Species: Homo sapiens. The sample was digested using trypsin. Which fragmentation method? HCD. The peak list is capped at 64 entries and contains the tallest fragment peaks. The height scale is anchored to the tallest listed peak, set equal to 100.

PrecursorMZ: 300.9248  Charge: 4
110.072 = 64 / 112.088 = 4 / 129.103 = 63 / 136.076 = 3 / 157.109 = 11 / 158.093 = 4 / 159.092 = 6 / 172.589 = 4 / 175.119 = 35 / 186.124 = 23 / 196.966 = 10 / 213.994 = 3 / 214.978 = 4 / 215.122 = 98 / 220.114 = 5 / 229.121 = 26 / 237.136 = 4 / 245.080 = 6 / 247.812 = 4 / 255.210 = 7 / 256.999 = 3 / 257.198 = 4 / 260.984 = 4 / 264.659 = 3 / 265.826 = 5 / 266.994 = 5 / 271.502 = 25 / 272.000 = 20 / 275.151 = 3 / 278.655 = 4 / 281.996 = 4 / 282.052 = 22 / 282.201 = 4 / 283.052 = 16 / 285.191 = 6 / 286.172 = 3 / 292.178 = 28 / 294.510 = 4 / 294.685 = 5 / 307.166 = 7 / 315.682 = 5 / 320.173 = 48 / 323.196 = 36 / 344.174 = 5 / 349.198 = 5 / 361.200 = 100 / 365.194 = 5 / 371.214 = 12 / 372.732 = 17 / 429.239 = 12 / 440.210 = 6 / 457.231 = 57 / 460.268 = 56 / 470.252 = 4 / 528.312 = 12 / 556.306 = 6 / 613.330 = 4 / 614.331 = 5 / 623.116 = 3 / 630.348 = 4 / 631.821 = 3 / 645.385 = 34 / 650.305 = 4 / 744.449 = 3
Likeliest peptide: RYHVGKVWR
ID confidence: high, 99%
PTMs: none
Monoisotopic mass: 1199.6676 Da
Bonds covered: 7 of 8
Organism: Homo sapiens
Measured neutral mass: 1199.670 Da
Stretches of unproven order: R1-Y2
Annotated peaks:
361.200 y2
110.072 immonium H
457.231 b3
460.268 y3
320.173 b2
323.196 y5²⁺
175.119 y1
645.385 y5
292.178 a2
229.121 b3²⁺
186.124 int(GK)
372.732 y6²⁺
371.214 b6²⁺
429.239 a3
157.109 y1-H2O
307.166 b5²⁺
285.191 int(VGK)
556.306 b4
440.210 b3-NH3
159.092 immonium W
344.174 y2-NH3
294.685 y4²⁺
220.114 b3-H2O²⁺
294.510 y7³⁺
613.330 b5
172.589 y2-NH3²⁺
247.812 b6³⁺
278.655 b4²⁺
158.093 y1-NH3
237.136 int(HV)
112.088 immonium R-NH3
136.076 immonium Y
286.172 y4-NH3²⁺
744.449 y6